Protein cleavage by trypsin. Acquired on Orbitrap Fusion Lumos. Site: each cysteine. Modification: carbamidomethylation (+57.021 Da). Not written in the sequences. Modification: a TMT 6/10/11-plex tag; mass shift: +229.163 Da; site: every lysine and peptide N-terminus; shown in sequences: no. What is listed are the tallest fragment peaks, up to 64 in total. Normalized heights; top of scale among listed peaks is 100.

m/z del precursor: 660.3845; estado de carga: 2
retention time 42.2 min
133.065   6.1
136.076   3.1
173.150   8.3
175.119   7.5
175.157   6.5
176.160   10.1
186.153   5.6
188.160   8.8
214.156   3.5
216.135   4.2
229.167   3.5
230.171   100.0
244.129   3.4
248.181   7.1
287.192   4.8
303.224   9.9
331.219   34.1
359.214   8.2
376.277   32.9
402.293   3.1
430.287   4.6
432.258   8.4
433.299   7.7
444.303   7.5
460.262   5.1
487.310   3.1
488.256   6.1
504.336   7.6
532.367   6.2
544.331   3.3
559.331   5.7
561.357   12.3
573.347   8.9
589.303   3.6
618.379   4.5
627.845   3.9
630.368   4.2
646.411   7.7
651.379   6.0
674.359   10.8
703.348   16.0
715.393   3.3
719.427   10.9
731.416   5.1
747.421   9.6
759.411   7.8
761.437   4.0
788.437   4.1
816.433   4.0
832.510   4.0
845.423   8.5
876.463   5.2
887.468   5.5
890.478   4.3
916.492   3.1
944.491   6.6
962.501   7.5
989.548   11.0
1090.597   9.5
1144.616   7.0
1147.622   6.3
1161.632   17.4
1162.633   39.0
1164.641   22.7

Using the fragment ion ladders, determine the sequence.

Precursor record: m/z 660.3845 | charge 2+ | neutral mass 1318.754 Da.

The y series goes from the C-terminus, and its starting value is water plus a proton (19.018):
y1 376.277: +357.259 = K(+229.16)
y 532.367: +156.090 = perhaps R, or G + V (order unknown)
y 646.411: +114.044 = N
y 761.437: +115.026 = D
y 890.478: +129.041 = E
y 989.548: +99.070 = V
Taking the last y ion from MH+ leaves 330.21 = T with the terminal +229.16

Starting from a proton (1.007), the b series reads from the N-terminus:
b1 331.219: +330.212 = T with the terminal +229.16
b2 430.287: +99.068 = V
b3 559.331: +129.044 = E
b4 674.359: +115.028 = D
b6 845.423: +171.064 = perhaps G + N (order unknown)
b7 944.491: +99.068 = V
Step from the last b ion to MH+ less water: 357.26 = K(+229.16)

Between the cleavages of b 845.423 and y 532.367, by the precursor mass: 57.02 = G

The matching peptide is TVEDNGVK; 1318.750 Da is its calculated mass.

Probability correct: 99%
Interpreted peaks:
  230.171 whole tag
  303.224 a1+
  331.219 b1+
  376.277 y1+
  402.293 a2+
  430.287 b2+
  532.367 y3+
  559.331 b3+
  646.411 y4+
  651.379 prec-H2O++
  674.359 b4+
  761.437 y5+
  845.423 b6+
  890.478 y6+
  916.492 a7+
  944.491 b7+
  989.548 y7+